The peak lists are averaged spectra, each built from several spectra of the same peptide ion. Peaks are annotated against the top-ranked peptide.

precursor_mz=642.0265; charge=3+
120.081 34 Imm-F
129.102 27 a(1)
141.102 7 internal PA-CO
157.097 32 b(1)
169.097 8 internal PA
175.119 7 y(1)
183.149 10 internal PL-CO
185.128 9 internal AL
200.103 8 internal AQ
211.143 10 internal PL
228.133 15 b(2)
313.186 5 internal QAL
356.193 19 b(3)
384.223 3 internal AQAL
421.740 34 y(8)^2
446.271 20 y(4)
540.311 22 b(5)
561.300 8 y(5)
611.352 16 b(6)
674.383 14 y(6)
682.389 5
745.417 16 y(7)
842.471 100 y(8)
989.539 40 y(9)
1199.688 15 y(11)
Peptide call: [+43.0058]-LAQALANPLFPALDSALR
P(correct): 0.99
Modified residues: carbamylation on the N-terminus; Calculated monoisotopic mass: 1923.0578 Da; Share of listed intensity explained: 99%; Bonds covered: 13 of 17; Protein match: Chromosome partition protein MukE (mukE, P22524); Taxon: Escherichia coli; Residues the ladder does not order: A4-L5, P8-L9, S15-L17

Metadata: Species of origin: Escherichia coli. Fragmentation method: HCD.